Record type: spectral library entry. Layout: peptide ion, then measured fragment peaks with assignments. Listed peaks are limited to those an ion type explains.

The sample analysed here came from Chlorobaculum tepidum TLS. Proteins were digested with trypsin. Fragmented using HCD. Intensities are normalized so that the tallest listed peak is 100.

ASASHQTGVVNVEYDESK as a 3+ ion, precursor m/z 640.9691
1. 186.123 22 (internal VN-28)
2. 214.118 30 (internal VN)
3. 217.120 10 (y2-17)
4. 234.144 26 (y2)
5. 345.177 21 (y3-18)
6. 363.188 15 (y3)
7. 424.192 20 (internal ASHQ)
8. 478.214 35 (y4)
9. 582.262 14 (b6)
10. 722.325 17 (b8-18)
11. 740.332 66 (b8)
12. 752.308 18 (y6-18)
13. 770.320 62 (y6)
14. 811.405 22 (a9)
15. 821.386 18 (b9-18)
16. 839.400 100 (b9)
17. 869.391 30 (y7)
18. 938.464 16 (b10)
19. 966.409 12 (y8-17)
20. 983.431 59 (y8)
21. 1052.509 20 (b11)
22. 1065.465 19 (y9-17)
23. 1082.497 18 (y9)
Posterior probability: 99%

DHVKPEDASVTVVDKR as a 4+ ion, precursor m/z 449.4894
1. 187.107 6 (internal SV)
2. 199.107 3 (internal PE-28)
3. 201.123 7 (internal VT)
4. 225.098 6 (a2)
5. 227.102 4 (internal PE)
6. 244.128 3 (internal DK)
7. 253.093 34 (b2)
8. 259.159 5 (y4^2)
9. 286.188 4 (y2-17)
10. 303.214 100 (y2)
11. 324.168 3 (a3)
12. 342.129 6 (internal PED)
13. 352.162 18 (b3)
14. 359.217 4 (y6^2)
15. 411.193 3 (b7^2)
16. 413.165 4 (internal PEDA)
17. 418.241 30 (y3)
18. 437.707 3 (b8-18^2)
19. 480.257 3 (b4)
20. 481.223 16 (b9-18^2)
21. 490.228 21 (b9^2)
22. 500.199 3 (internal PEDAS)
23. 517.310 35 (y4)
24. 530.759 3 (b10-18^2)
25. 581.280 6 (b11-18^2)
26. 590.289 3 (b11^2)
27. 616.378 18 (y5)
28. 706.351 3 (b6)
29. 717.425 10 (y6)
30. 821.382 3 (b7)
31. 892.414 5 (b8)
32. 961.439 9 (b9-18)
33. 979.450 15 (b9)
Posterior probability: 99%

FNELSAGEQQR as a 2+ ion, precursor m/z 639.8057
1. 187.071 6 (internal GE)
2. 216.098 7 (internal SAG)
3. 244.093 12 (internal NE)
4. 245.092 15 (b2-17)
5. 262.118 42 (b2)
6. 374.134 14 (b3-17)
7. 391.161 25 (b3)
8. 431.234 8 (y3)
9. 617.300 49 (y5)
10. 688.336 33 (y6)
11. 758.346 8 (y7-17)
12. 775.368 100 (y7)
13. 888.452 58 (y8)
14. 1017.494 33 (y9)
Posterior probability: 99%

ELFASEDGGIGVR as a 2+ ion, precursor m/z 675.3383
1. 189.087 6 (internal SE-28)
2. 191.118 13 (internal FA-28)
3. 215.139 56 (a2)
4. 217.082 10 (internal SE)
5. 219.113 14 (internal FA)
6. 225.123 13 (b2-18)
7. 243.134 38 (b2)
8. 274.187 5 (y2)
9. 306.145 5 (internal FAS)
10. 331.209 12 (y3)
11. 372.191 20 (b3-18)
12. 390.203 8 (b3)
13. 545.270 4 (y11-18^2)
14. 558.336 42 (y6)
15. 673.363 32 (y7)
16. 802.404 36 (y8)
17. 889.437 100 (y9)
18. 960.475 77 (y10)
19. 1107.543 60 (y11)
Posterior probability: 99%